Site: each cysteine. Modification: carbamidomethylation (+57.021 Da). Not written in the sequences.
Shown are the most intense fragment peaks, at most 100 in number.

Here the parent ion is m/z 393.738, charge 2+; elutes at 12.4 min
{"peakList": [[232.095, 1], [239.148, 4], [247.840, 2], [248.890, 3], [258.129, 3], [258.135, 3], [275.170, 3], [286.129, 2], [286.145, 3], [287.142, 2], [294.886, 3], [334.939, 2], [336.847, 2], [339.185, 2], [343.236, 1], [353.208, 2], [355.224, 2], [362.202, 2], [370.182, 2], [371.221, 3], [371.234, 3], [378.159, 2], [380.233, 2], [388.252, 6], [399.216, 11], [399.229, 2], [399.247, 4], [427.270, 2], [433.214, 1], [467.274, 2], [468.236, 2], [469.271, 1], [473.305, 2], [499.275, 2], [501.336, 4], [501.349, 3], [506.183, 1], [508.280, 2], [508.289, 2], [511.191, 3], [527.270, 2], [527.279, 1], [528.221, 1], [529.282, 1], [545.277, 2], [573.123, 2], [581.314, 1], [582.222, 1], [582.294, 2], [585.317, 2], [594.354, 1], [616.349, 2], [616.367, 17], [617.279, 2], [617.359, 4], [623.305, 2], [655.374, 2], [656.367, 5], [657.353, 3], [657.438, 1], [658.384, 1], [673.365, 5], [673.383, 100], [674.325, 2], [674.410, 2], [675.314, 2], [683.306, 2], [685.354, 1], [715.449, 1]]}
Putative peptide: IGDLIQK
How sure: 0.98
Also possible: nothing close
Calculated mass: 785.4647 Da
Protein's organism: Caulobacter vibrioides
Measured neutral mass: 785.461 Da
Peak labels: y2 275.17, y3 388.25, y4 501.34, y5 616.37, y6 673.38, b3 286.15, b4 399.23, y3-17 371.23, y6-18 655.37, y6-17 656.37

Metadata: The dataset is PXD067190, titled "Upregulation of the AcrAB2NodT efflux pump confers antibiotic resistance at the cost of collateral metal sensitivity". The sample was sourced from Caulobacter vibrioides. Sample conditions: material: whole cells (total protein fraction). The digest was prepared with trypsin. Source instrument: timsTOF Pro.